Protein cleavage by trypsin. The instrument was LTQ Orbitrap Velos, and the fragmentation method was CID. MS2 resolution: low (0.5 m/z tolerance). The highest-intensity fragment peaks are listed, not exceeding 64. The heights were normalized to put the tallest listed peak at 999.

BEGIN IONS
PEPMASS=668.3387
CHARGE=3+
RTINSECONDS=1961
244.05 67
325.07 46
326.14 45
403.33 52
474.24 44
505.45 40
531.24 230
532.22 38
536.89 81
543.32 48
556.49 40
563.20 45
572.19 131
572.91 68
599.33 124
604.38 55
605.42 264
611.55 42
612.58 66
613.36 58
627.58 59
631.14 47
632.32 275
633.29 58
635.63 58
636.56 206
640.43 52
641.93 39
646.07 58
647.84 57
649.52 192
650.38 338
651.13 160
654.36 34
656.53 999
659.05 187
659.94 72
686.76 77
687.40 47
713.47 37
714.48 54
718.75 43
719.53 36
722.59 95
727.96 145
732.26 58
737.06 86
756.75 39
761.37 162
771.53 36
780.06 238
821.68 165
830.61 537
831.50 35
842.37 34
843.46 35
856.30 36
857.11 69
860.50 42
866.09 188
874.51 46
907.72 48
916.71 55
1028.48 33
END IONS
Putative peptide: GNTATN(+0.98)ATKPATLETGAEVR
Posterior probability: 98%
Alternatives: none found
Intensity explained: 45%
Bonds covered: 16 of 19
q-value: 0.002
Precursor neutral mass: 2001.994 Da
Order not fixed by the main ion series: P10-A11, E18-R20
Peak identities: 403.33: y(3) +EVR, 474.24: y(4) +A, 531.24: y(5) +G, 632.32: y(6) +T, 761.37: y(7) +E, 874.51: y(8) +L, 572.19: y(11)²⁺ +PAT, 636.56: y(12)²⁺ +K, 722.59: y(14)²⁺ +AT, 780.06: y(15)²⁺ +N(+0.98), 830.61: y(16)²⁺ +T, 866.09: y(17)²⁺ +A, 916.71: y(18)²⁺ +T, 649.52: y(19)³⁺ +N, 631.14: b(7), 732.26: b(8) +T, 860.50: b(9) +K, 1028.48: b(11) +PA, 737.06: b(15)²⁺, 821.68: y(16)-H2O²⁺, 842.37: b(9)-H2O, 727.96: b(15)-H2O²⁺, 532.22: y(5)+i, 633.29: y(6)+i